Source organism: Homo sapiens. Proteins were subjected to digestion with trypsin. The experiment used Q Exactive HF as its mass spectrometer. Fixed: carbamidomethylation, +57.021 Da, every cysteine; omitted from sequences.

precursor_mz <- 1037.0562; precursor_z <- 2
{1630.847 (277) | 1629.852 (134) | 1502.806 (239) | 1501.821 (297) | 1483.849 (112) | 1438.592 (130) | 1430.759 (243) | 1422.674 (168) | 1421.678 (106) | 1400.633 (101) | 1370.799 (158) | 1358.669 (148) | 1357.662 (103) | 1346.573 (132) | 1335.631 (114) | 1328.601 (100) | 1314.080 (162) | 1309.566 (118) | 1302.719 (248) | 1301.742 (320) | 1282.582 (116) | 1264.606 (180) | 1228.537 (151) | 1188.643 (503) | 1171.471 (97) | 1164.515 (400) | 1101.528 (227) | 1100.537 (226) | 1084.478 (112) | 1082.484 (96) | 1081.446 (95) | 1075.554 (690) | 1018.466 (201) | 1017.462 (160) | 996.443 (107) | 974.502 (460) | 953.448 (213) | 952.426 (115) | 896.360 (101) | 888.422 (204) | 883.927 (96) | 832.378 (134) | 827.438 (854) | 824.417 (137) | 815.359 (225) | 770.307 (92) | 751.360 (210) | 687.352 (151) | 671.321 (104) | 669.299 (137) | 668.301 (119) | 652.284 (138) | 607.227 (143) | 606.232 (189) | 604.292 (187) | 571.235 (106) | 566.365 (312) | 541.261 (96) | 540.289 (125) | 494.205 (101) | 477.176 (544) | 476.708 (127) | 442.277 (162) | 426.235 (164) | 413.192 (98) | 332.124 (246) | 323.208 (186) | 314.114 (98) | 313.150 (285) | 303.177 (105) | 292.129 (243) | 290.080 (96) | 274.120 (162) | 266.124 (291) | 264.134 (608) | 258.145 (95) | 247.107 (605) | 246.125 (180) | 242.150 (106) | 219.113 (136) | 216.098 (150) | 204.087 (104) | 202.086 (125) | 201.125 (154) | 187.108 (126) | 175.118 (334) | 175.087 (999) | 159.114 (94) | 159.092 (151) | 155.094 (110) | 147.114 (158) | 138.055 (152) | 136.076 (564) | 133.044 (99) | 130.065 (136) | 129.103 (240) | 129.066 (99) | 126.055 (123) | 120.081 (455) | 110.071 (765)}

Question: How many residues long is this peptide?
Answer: 20 residues.

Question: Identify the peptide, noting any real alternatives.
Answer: SVSGIQAELLTFPNSSPGLR
ID confidence: very strong

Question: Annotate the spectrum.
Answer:
- 120.081: imm F
- 159.114: a_2
- 175.118: y_1
- 187.108: b_2
- 258.145: SGI internal
- 313.150: b_4-18
- 426.235: b_5-18
- 442.277: y_4
- 827.438: y_8
- 974.502: y_9
- 1075.554: y_10
- 1188.643: y_11
- 1301.742: y_12
- 1430.759: y_13
- 1501.821: y_14
- 1629.852: y_15